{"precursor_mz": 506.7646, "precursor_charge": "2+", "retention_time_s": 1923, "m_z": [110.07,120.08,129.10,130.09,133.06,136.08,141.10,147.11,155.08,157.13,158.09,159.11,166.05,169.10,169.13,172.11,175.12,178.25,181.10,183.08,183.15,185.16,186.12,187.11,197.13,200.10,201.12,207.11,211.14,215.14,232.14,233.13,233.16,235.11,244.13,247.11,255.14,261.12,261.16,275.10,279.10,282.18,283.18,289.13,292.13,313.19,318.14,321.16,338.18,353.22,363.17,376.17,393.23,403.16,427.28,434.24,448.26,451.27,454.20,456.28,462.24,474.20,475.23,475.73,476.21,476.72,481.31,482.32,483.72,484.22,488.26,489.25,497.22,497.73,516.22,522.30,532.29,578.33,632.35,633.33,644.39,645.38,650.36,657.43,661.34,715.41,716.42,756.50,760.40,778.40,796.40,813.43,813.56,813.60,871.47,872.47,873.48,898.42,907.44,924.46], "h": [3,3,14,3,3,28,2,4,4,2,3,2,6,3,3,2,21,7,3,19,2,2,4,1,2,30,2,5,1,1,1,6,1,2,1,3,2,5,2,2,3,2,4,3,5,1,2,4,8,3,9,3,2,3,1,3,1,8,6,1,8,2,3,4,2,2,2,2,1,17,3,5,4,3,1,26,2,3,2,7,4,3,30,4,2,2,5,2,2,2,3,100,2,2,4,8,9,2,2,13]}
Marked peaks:
- 175.12: y1 +R
- 338.18: y2 +Y
- 451.27: y3 +L
- 522.30: y4 +A
- 650.36: y5 +Q
- 813.43: y6 +Y
- 200.10: b2 +AQ
- 363.17: b3 +Y
- 158.09: y1-NH3
- 321.16: y2-NH3
- 434.24: y3-NH3
- 633.33: y5-NH3
- 796.40: y6-NH3
- 924.46: y7-NH3
- 183.08: b2-NH3
- 474.20: b4-NH3
- 172.11: a2
- 292.13: QY internal
- 313.19: QAL internal
- 136.08: immonium Y
ID: AQYQALYR (almost certain)
Calculated monoisotopic mass: 1011.5138 Da | Error: +0.9 ppm | Bonds covered: 6 of 7 | Observed mass: 1011.515 Da

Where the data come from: The sample under study is from Moorella thermoacetica ATCC 39073. Sample conditions: strain: ATCC 39073. The digestion used trypsin. The instrument in this experiment was Orbitrap Fusion Lumos; ions were fragmented by HCD.